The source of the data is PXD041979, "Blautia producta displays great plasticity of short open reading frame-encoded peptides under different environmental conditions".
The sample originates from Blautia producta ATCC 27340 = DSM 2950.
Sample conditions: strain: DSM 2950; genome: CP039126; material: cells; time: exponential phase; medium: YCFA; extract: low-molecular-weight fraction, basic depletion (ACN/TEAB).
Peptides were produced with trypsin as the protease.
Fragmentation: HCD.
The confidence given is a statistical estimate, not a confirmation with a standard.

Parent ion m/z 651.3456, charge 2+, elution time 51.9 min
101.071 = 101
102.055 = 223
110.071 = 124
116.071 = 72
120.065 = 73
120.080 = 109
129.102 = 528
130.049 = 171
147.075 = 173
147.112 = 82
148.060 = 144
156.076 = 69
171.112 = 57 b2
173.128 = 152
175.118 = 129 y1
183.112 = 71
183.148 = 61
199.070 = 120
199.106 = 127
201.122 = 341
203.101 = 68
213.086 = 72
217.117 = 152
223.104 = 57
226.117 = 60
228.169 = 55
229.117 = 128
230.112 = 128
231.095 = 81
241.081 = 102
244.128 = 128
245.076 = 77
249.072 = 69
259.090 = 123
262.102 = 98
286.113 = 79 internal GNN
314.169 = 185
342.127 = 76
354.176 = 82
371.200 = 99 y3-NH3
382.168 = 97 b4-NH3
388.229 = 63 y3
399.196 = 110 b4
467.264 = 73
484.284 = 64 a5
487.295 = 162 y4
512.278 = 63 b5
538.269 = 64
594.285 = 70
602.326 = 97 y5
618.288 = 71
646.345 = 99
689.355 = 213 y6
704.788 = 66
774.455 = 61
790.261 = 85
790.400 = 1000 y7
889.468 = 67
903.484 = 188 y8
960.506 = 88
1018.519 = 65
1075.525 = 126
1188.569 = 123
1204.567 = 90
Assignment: IGNNITSDVNVR (99%)
Modifications: none | Theoretical neutral mass: 1300.6735 Da | Cleavages seen: 8 of 11 | Protein match: ABC transporter substrate-binding protein (GXM18_23320, A0ABX6JDH6) | Protein's organism: Blautia producta | Measured neutral mass: 1300.677 Da | Order not fixed by the main ion series: I1-G2, N10-V11